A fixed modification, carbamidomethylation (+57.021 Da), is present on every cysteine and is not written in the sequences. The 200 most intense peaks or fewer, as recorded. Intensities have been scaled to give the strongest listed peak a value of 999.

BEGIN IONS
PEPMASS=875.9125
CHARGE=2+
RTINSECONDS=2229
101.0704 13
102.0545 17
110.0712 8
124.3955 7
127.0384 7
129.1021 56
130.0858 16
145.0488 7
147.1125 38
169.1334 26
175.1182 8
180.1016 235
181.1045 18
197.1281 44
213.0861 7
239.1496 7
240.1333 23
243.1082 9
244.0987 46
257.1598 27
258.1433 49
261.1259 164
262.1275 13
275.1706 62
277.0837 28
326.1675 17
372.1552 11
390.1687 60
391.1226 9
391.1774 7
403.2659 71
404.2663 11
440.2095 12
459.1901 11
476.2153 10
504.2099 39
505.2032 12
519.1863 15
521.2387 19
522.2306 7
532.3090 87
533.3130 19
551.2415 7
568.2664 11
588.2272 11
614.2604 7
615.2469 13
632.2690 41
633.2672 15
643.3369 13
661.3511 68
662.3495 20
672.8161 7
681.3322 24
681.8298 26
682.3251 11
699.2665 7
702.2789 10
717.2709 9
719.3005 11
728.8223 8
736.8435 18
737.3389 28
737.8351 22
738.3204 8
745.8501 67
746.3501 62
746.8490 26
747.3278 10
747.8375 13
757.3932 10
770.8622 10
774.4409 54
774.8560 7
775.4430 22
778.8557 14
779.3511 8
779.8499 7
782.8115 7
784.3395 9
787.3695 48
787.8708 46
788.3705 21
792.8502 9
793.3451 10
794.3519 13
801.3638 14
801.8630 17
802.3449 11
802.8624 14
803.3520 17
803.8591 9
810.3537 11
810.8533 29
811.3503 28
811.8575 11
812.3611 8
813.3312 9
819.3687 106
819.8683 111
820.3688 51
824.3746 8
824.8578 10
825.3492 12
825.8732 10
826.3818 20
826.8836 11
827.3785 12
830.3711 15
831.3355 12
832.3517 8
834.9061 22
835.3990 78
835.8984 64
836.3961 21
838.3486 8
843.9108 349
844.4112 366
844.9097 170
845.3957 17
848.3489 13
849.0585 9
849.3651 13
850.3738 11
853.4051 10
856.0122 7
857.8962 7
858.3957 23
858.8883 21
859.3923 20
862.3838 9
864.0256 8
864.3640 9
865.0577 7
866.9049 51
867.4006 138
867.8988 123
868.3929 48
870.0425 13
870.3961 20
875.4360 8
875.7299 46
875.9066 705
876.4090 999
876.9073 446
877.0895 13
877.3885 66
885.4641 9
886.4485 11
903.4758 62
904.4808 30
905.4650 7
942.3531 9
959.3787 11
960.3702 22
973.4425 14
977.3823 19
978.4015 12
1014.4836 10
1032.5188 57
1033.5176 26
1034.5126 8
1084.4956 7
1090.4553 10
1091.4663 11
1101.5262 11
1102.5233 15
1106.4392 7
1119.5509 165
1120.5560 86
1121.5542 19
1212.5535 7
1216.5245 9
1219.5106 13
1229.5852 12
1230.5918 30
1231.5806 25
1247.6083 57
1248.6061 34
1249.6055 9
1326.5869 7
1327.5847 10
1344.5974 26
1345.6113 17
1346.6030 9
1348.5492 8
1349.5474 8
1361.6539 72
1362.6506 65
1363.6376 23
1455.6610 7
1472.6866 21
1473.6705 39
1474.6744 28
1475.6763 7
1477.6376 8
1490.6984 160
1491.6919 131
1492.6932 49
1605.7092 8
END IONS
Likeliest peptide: IM[+15.9949]ENQSEELEEKQK - 99%
Chemical formula: C71H119N19O30S | Error: +0.8 ppm | Bonds covered: 13 of 13 | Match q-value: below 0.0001 | Order not shown by the fragments: none
Peak identities: [(147.1125, "y_1 +K"), (275.1706, "y_2 +Q"), (403.2659, "y_3 +K"), (532.3090, "y_4 +E"), (661.3511, "y_5 +E"), (774.4409, "y_6 +L"), (903.4758, "y_7 +E"), (1032.5188, "y_8 +E"), (1119.5509, "y_9 +S"), (1247.6083, "y_10 +Q"), (1361.6539, "y_11 +N"), (681.3322, "y_11(2+)"), (1490.6984, "y_12 +E"), (745.8501, "y_12(2+)"), (819.3687, "y_13(2+) +M[+15.9949]"), (261.1259, "b_2 +IM[+15.9949]"), (390.1687, "b_3 +E"), (504.2099, "b_4 +N"), (632.2690, "b_5 +Q"), (719.3005, "b_6 +S"), (848.3489, "b_7 +E"), (977.3823, "b_8 +E"), (1219.5106, "b_10 +LE"), (1348.5492, "b_11 +E"), (129.1021, "y_1-18"), (130.0858, "y_1-17"), (257.1598, "y_2-18"), (258.1433, "y_2-17"), (643.3369, "y_5-18"), (885.4641, "y_7-18"), (886.4485, "y_7-17"), (1102.5233, "y_9-17"), (1230.5918, "y_10-17"), (672.8161, "y_11-17(2+)"), (1472.6866, "y_12-18"), (1473.6705, "y_12-17"), (736.8435, "y_12-18(2+)"), (737.3389, "y_12-17(2+)"), (787.3695, "y_13-64(2+)"), (810.8533, "y_13-17(2+)"), (197.1281, "b_2-64"), (326.1675, "b_3-64"), (372.1552, "b_3-18"), (614.2604, "b_5-18"), (615.2469, "b_5-17"), (702.2789, "b_6-17"), (959.3787, "b_8-18"), (794.3519, "b_13-17(2+)"), (476.2153, "a_4"), (843.9108, "prec-64(2+)"), (866.9049, "prec-18(2+)"), (867.4006, "prec-17(2+)"), (875.9066, "prec(2+)"), (243.1082, "int(NQ)"), (277.0837, "int(M[+15.9949]E)"), (519.1863, "int(M[+15.9949]ENQ)"), (101.0704, "imm Q"), (102.0545, "imm E"), (262.1275, "b_2+i"), (404.2663, "y_3+i"), (533.3130, "y_4+i"), (633.2672, "b_5+i"), (662.3495, "y_5+i"), (681.8298, "y_11(2+)+i"), (682.3251, "y_11(2+)+2i"), (737.8351, "y_12-17(2+)+i"), (746.3501, "y_12(2+)+i"), (746.8490, "y_12(2+)+2i"), (775.4430, "y_6+i"), (787.8708, "y_13-64(2+)+i"), (788.3705, "y_13-64(2+)+2i"), (811.3503, "y_13-17(2+)+i"), (811.8575, "y_13-17(2+)+2i"), (812.3611, "y_13-17(2+)+3i"), (819.8683, "y_13(2+)+i"), (820.3688, "y_13(2+)+2i"), (844.4112, "prec-64(2+)+i"), (844.9097, "prec-64(2+)+2i"), (867.8988, "prec-17(2+)+i"), (868.3929, "prec-17(2+)+2i"), (876.4090, "prec(2+)+i"), (876.9073, "prec(2+)+2i"), (904.4808, "y_7+i"), (1033.5176, "y_8+i"), (1034.5126, "y_8+2i"), (1120.5560, "y_9+i"), (1121.5542, "y_9+2i"), (1248.6061, "y_10+i"), (1249.6055, "y_10+2i"), (1349.5474, "b_11+i"), (1362.6506, "y_11+i"), (1474.6744, "y_12-17+i"), (1475.6763, "y_12-17+2i"), (1491.6919, "y_12+i"), (1492.6932, "y_12+2i")]

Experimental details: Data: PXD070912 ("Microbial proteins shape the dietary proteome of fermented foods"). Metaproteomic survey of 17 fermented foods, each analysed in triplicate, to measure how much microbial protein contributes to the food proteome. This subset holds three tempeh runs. Recorded for this sample: material: tempeh; extract: SDS lysate, S-Trap tryptic peptides. The sample was digested using trypsin. Note that the data were acquired on Orbitrap Exploris 480 with HCD fragmentation.